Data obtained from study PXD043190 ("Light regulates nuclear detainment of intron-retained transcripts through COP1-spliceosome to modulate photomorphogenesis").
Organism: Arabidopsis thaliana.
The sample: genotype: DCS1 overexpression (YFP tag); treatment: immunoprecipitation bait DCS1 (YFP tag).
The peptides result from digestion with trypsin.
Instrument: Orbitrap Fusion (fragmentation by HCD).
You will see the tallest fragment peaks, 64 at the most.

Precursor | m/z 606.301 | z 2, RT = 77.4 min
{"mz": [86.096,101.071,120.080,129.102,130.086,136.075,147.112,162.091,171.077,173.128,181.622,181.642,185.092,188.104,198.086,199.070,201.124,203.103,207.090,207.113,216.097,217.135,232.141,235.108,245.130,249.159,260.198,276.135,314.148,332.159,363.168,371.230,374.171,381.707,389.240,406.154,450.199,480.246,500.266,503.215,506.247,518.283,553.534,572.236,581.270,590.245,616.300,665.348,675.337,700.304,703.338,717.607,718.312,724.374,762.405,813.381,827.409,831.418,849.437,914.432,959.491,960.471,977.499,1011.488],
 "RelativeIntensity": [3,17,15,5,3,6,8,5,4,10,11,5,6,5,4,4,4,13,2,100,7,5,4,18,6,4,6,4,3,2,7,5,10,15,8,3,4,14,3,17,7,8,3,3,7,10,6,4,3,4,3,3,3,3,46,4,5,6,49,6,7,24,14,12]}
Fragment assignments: y1 +K at 147.112 | y2 +I at 260.198 | y3 +E at 389.240 | y4 +E at 518.283 | y5 +F at 665.348 | y6 +P at 762.405 | y6++ at 381.707 | y7 +S at 849.437 | y8 +Q at 977.499 | b2 +SF at 235.108 | b3 +Q at 363.168 | b4 +S at 450.199 | y1-H2O at 129.102 | y1-NH3 at 130.086 | y3-H2O at 371.230 | y8-H2O at 959.491 | y8-NH3 at 960.471 | y8-H2O++ at 480.246 | a2 at 207.113 | int. SP at 185.092 | int. QS-CO at 188.104 | int. QS-H2O at 198.086 | int. QS at 216.097 | int. PF-CO at 217.135 | int. PF at 245.130 | int. FQ at 276.135 | int. SPF at 332.159 | int. PFE at 374.171 | int. PFEE at 503.215 | int. PFEEI at 616.300 | imm. L/I at 86.096 | imm. Q at 101.071 | imm. F at 120.080
Hits:
  SFQSPFEEIK [high]
Modifications: none | Elemental formula: C56H82N12O18 | Monoisotopic mass: 1210.5870 Da | Intensity explained: 74%